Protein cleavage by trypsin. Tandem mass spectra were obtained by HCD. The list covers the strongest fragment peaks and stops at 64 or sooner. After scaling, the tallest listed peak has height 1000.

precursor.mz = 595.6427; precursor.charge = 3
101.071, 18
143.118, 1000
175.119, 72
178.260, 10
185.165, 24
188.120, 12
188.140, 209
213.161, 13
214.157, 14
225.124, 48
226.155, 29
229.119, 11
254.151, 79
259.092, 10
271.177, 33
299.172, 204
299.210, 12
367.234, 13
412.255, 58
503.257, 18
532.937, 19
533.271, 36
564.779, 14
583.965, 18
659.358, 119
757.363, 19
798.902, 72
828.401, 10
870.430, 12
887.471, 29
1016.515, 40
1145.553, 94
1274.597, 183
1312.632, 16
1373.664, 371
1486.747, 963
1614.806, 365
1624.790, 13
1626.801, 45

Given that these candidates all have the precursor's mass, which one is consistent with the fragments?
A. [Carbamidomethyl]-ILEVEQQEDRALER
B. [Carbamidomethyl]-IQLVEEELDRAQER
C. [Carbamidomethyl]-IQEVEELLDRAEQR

B - [Carbamidomethyl]-IQLVEEELDRAQER. Ion matches (b and y): 3 for A, 12 for B and 7 for C.

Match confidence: 0.85
Fragment ions: 101.071 [immonium Q] | 143.118 [a1] | 175.119 [y1] | 185.165 [int LV-CO] | 213.161 [int LV] | 229.119 [int VE] | 259.092 [int EE] | 271.177 [a2] | 299.172 [b2] | 412.255 [b3] | 503.257 [y4] | 659.358 [y5] | 757.363 [y6-NH3] | 798.902 [y13-H2O(2+)] | 887.471 [y7] | 1016.515 [y8] | 1145.553 [y9] | 1274.597 [y10] | 1373.664 [y11] | 1486.747 [y12] | 1614.806 [y13]